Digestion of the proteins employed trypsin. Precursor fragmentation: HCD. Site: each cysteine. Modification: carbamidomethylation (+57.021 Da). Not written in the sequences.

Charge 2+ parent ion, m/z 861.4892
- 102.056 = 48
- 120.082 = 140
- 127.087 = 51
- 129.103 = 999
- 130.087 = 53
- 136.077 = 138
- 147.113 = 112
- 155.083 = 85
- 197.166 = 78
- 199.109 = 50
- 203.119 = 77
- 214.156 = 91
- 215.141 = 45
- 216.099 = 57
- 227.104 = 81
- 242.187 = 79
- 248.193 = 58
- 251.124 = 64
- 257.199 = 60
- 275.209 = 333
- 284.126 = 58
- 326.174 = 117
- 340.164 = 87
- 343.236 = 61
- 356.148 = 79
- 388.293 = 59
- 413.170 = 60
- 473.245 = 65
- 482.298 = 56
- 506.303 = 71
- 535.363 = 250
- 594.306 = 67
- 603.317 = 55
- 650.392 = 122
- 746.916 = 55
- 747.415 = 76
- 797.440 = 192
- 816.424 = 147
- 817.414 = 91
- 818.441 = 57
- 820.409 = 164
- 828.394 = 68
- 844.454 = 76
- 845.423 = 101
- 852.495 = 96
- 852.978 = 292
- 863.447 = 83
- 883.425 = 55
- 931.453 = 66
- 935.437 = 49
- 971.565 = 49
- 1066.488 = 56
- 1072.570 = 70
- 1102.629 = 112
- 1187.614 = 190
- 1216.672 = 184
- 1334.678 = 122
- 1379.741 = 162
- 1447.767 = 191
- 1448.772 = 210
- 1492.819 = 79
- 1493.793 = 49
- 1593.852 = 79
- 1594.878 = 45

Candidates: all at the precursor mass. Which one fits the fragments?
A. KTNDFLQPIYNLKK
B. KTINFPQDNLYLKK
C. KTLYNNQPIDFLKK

Answer: C

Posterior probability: 0.99
Fragment assignments: 129.103 -> y1-H2O | 275.209 -> y2 | 852.978 -> parent-NH3++ | 535.363 -> y4 | 1448.772 -> b12 M+1 | 797.440 -> y13++ | 1447.767 -> b12 | 1187.614 -> b10 | 1216.672 -> y10 | 1379.741 -> y11 | 120.082 -> imm. F | 136.077 -> imm. Y | 1334.678 -> b11 | 650.392 -> y5 | 326.174 -> internal-PID | 147.113 -> y1 | 1102.629 -> y9 | 845.423 -> b7-NH3 | 340.164 -> internal-NQP | 1492.819 -> y12 | 1593.852 -> y13 | 242.187 -> internal-LK | 747.415 -> y12++ M+1 | 506.303 -> b4 | 1072.570 -> b9 | 594.306 -> b10++ | 343.236 -> b3 | 257.199 -> y2-H2O | 388.293 -> y3 | 746.916 -> y12++ | 603.317 -> b5-NH3 | 130.087 -> y1-NH3 | 971.565 -> y8-NH3 | 215.141 -> internal-TL